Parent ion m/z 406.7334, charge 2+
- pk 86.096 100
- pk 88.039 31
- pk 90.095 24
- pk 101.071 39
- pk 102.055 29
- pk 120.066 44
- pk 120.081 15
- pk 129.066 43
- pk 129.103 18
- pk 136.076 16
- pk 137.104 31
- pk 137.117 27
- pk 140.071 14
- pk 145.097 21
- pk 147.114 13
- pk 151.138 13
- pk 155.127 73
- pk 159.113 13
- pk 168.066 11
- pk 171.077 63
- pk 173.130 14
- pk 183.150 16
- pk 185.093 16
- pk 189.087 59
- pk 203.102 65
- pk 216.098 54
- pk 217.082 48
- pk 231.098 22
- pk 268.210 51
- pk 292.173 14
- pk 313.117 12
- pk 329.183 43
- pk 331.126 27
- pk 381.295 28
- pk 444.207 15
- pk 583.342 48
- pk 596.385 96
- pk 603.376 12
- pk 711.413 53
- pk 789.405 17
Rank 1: TDSQILK(+8) (tentative); else TDSQLLK(+8) (tentative)
Observed mass: 811.452 Da
Peaks accounted for (best match): {"y1": 155.127, "y2": 268.210, "y3": 381.295, "y5": 596.385, "y6": 711.413, "b2": 217.082, "y1-H2O": 137.117, "a2": 189.087, "int(DSQ-H2O)": 313.117, "int(SQI)": 329.183, "int(DSQ)": 331.126, "int(DSQI)": 444.207, "imm L/I": 86.096, "imm D": 88.039, "imm Q": 101.071}

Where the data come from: Sample source (organism): Homo sapiens. Sample details: strain: HAP1; material: cells; dose: 5 µM; time: 4 hours; extract: diGly (ubiquitin remnant) peptide enrichment. Protease used: trypsin. Fragmentation was carried out by HCD, with Q Exactive Plus as the instrument.